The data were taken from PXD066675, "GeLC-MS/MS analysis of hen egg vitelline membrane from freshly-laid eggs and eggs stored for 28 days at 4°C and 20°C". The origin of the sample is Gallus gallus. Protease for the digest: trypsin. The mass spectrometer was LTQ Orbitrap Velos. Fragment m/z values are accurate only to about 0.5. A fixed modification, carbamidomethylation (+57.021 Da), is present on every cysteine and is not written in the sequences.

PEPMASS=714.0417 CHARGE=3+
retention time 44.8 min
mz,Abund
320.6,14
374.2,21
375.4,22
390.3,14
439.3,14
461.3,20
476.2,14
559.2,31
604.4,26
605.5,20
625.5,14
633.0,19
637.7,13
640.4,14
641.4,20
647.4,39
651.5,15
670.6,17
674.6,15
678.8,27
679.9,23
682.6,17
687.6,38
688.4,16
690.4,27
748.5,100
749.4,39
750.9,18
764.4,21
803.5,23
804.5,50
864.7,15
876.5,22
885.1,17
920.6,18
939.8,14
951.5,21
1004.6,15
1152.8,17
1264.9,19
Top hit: LYRAGLETVNFKTASDQAR
How sure: strong
Not ruled out: none found
Modified residues: none | Theoretical neutral mass: 2139.1073 Da | Share of listed intensity explained: 34% | Bond coverage: 7 of 18 | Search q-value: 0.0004 | From protein: Ovalbumin-related protein X (SERPINB14C) (OVALX, A0A8V0YAS0) | Position in protein: 184-202 | Organism: Gallus gallus | Measured neutral mass: 2139.103 Da
Identified fragments: y7 at 748.5; y6 at 647.4; y7 13C at 749.4; b10++ at 559.2; b7 at 803.5; y8 at 876.5; y3 at 374.2; b11++ at 633.0; b6 at 674.6